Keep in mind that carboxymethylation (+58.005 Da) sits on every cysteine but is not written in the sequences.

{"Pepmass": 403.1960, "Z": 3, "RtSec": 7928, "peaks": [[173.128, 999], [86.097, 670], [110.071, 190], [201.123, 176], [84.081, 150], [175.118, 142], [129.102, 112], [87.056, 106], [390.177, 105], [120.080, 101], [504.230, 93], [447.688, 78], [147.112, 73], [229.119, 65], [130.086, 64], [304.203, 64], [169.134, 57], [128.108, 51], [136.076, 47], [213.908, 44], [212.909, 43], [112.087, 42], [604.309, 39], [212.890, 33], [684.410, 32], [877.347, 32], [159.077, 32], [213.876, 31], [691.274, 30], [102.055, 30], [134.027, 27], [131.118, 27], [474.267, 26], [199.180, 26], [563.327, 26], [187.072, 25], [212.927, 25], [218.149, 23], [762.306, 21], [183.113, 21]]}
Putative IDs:
1. SLLDACESRR [high]
PTMs: only the fixed ones; Elemental formula: C47H82N16O19S; Precursor mass error: -0.1 ppm; Share of listed intensity explained: 64%; Protein's organism: Callithrix jacchus; Observed mass: 1206.566 Da; Residues whose order the peaks leave open: S1-L2, A5-S8
Fragment ions:
175.12: y1
390.18: y6^2
447.69: y7^2
504.23: y8^2
201.12: b2
877.35: b8
691.27: y5-NH3
183.11: b2-H2O
173.13: a2
159.08: internal-DA-CO
187.07: internal-DA
229.12: internal-LD
86.10: immonium L/I
102.06: immonium E
112.09: immonium R-NH3

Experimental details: Species in the dataset: Callithrix jacchus and Mus musculus. Recorded for this sample: health: normal; time: adult; extract: postsynaptic density fraction. Digestion was done with trypsin. Peptides were fragmented with HCD and the spectra were recorded on Q Exactive HF-X.